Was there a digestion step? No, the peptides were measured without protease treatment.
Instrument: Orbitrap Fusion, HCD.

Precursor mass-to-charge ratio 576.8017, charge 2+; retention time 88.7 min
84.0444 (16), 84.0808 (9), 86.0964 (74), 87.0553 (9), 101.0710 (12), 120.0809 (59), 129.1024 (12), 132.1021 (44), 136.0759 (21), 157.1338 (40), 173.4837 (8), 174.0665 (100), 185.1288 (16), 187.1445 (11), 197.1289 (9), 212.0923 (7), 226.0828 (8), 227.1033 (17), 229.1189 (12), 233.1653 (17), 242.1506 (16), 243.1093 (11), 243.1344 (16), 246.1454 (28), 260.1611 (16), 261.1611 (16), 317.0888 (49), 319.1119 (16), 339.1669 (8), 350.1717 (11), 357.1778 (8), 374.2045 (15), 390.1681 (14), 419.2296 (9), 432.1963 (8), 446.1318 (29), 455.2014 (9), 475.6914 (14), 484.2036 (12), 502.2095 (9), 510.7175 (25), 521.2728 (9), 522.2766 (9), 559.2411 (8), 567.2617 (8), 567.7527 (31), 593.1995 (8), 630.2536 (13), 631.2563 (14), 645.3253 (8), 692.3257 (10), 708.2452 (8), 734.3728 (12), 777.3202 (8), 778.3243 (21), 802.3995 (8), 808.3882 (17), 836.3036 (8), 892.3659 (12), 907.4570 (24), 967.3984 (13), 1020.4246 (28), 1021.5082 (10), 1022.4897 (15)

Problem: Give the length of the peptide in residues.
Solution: Residue count: 10.

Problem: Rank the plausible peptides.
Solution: FLASPEYVNL (confidence 0.99)

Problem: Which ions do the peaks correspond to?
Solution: 84.0444 is immonium E-H2O | 86.0964 is immonium L/I | 87.0553 is immonium N | 120.0809 is immonium F | 132.1021 is y1 | 136.0759 is immonium Y | 229.1189 is y2-NH3 | 233.1653 is a2 | 246.1454 is y2 | 261.1611 is b2 | 390.1681 is PEY internal | 419.2296 is b4 | 645.3253 is b6 | 734.3728 is y6 | 808.3882 is b7 | 907.4570 is b8 | 1021.5082 is b9